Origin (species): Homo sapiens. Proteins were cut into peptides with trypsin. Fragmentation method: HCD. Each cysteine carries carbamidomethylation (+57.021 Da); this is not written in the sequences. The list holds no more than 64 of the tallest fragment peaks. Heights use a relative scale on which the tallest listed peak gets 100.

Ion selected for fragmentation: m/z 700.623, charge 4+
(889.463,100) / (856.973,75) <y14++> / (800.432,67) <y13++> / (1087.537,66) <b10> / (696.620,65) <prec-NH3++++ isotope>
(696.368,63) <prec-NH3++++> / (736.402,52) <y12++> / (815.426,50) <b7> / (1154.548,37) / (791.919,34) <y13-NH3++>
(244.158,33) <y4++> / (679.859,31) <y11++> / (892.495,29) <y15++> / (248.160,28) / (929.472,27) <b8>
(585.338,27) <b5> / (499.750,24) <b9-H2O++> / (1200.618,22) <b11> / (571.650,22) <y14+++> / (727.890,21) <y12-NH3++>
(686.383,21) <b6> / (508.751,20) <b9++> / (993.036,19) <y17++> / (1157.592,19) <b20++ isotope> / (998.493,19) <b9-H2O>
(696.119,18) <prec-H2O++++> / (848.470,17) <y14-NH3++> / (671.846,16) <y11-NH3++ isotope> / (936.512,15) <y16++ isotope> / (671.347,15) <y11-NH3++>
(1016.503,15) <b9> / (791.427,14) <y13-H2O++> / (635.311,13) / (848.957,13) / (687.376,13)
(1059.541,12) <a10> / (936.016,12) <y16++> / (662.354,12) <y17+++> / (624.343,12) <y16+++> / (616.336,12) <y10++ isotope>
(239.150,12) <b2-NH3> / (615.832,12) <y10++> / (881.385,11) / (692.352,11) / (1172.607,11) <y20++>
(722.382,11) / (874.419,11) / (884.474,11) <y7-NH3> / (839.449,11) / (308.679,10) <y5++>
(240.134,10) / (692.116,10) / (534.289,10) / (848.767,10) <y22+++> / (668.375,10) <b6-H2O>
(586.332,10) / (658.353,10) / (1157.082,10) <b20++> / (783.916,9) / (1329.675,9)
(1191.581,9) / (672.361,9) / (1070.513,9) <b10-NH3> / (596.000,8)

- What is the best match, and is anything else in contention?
  VRSLETENSALQLQVTEREEVRGR (confidence 99%)

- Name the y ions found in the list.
  y4, y5, y10, y11, y12, y13, y14, y15, y16, y17, y20 and y22.

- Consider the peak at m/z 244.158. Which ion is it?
  At m/z 244.158: y4++, corresponding to the last 4 residues (VRGR), charge 2+.